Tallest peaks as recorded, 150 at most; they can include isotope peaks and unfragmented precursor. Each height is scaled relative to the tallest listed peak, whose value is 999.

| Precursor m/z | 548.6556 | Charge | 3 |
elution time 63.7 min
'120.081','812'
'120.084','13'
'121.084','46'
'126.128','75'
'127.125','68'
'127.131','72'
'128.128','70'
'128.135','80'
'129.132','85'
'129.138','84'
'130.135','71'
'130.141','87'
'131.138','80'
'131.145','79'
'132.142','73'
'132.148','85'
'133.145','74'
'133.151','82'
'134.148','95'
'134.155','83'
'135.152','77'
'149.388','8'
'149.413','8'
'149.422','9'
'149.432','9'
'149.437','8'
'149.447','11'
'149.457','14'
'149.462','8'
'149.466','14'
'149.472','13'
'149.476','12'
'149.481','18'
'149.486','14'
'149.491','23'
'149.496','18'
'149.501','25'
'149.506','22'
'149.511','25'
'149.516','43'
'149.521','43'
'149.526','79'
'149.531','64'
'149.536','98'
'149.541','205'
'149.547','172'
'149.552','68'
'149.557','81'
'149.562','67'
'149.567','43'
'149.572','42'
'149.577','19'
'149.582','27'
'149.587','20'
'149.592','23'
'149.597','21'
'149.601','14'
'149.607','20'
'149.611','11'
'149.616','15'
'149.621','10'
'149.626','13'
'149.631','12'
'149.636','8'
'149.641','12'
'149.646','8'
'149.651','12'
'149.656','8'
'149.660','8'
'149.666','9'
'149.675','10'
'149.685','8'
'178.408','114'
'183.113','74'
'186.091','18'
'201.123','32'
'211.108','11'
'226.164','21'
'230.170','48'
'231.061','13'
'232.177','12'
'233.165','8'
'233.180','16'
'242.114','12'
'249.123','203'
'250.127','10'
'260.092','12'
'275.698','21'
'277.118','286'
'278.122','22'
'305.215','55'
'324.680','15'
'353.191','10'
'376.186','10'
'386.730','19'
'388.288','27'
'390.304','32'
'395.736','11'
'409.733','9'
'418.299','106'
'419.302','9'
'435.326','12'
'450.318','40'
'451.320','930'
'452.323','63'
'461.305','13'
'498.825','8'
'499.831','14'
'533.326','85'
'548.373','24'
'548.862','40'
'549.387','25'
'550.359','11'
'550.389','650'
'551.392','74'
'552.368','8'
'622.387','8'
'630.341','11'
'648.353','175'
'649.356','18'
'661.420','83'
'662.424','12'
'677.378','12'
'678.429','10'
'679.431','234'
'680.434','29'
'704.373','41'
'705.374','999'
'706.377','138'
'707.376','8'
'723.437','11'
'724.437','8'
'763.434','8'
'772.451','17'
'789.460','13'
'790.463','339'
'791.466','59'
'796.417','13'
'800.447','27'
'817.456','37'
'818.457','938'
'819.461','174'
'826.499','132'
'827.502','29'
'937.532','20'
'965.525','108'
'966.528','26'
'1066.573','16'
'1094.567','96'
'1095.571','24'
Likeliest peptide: (tmtpro)-IDDGIFEVK(tmtpro) - confident, 99%
PTMs: a TMTpro tag on the N-terminus and a TMTpro tag on K9
Formula: C63[13C]14H124N12[15N]4O22
Theoretical neutral mass: 1642.9427 Da
Explained intensity: 78%
Termini: one end was not made by the enzyme
Order not fixed by the main ion series: none
Fragment assignments:
- 120.081: imm(F)
- 121.084: imm(F) 13C
- 126.128: reporter
- 127.125: reporter
- 127.131: reporter
- 128.128: reporter
- 128.135: reporter
- 129.132: reporter
- 129.138: reporter
- 130.135: reporter
- 130.141: reporter
- 131.138: reporter
- 131.145: reporter
- 132.142: reporter
- 132.148: reporter
- 133.145: reporter
- 133.151: reporter
- 134.148: reporter
- 134.155: reporter
- 135.152: reporter
- 226.164: y1^2
- 231.061: DD internal
- 249.123: FE-CO internal
- 250.127: FE-CO internal 13C
- 275.698: y2^2
- 277.118: FE internal
- 278.122: FE internal 13C
- 305.215: cleaved tag
- 376.186: FEV internal
- 390.304: a1
- 418.299: b1
- 419.302: b1 13C
- 451.320: y1
- 452.323: y1 13C
- 533.326: b2
- 550.389: y2
- 551.392: y2 13C
- 630.341: b3-H2O
- 648.353: b3
- 649.356: b3 13C
- 661.420: y3-H2O
- 662.424: y3-H2O 13C
- 677.378: a4
- 679.431: y3
- 680.434: y3 13C
- 705.374: b4
- 706.377: b4 13C
- 707.376: b4 13C2
- 790.463: a5
- 791.466: a5 13C
- 800.447: b5-H2O
- 818.457: b5
- 819.461: b5 13C
- 826.499: y4
- 827.502: y4 13C
- 937.532: a6
- 965.525: b6
- 966.528: b6 13C
- 1066.573: a7
- 1094.567: b7
- 1095.571: b7 13C

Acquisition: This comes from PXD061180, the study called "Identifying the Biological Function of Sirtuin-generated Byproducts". The origin of the sample is Homo sapiens. Recorded for this sample: strain: HCT116; material: cell lysate; extract: soluble fraction after 48-58 °C heat gradient; multiplexed treatments: water control, O-acetyl-ADP-ribose, ADP-ribose, nicotinamide, NAD, AMP (1 mM each). Digestion of the proteins employed trypsin. Peptides were fragmented with HCD and the spectra were recorded on Orbitrap Fusion Lumos.